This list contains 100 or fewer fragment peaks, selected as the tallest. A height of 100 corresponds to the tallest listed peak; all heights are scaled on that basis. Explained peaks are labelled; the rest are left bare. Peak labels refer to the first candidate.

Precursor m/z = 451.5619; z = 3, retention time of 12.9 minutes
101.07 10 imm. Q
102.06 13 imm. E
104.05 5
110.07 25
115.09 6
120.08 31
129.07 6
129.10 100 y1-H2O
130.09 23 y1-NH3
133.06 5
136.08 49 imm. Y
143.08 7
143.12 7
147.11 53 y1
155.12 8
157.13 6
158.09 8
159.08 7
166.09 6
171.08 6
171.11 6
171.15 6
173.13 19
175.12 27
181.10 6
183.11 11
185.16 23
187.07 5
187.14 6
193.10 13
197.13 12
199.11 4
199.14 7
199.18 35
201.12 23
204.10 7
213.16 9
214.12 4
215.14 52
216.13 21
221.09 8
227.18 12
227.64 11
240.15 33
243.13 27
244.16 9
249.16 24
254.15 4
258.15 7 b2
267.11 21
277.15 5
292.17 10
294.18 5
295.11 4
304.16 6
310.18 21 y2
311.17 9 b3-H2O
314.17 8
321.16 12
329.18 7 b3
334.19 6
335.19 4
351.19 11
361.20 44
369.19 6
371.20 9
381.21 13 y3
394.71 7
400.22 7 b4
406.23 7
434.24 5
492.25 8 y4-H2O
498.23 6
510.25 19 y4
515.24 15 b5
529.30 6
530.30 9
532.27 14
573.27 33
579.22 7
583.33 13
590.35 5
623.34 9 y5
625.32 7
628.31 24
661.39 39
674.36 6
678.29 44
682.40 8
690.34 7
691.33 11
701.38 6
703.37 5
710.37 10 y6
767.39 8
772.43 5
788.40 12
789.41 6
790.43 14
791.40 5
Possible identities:
- KEAADQSLEAYK	99%
Molecular formula: C58H93N15O22
Monoisotopic mass: 1351.6620 Da
Intensity explained: 27%
Bond coverage: 10 of 11
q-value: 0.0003
Residues the ladder does not order: K1-E2

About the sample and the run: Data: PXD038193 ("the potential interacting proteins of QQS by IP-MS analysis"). Organism(s): Arabidopsis thaliana. Sample details: material: anthers; time: flower stage 12-15; genotype: QQS overexpression (35S:QQS-Flag); extract: anti-FLAG immunoprecipitation. Proteins were cut into peptides with trypsin. Instrument used: LTQ. Fragmentation used: HCD.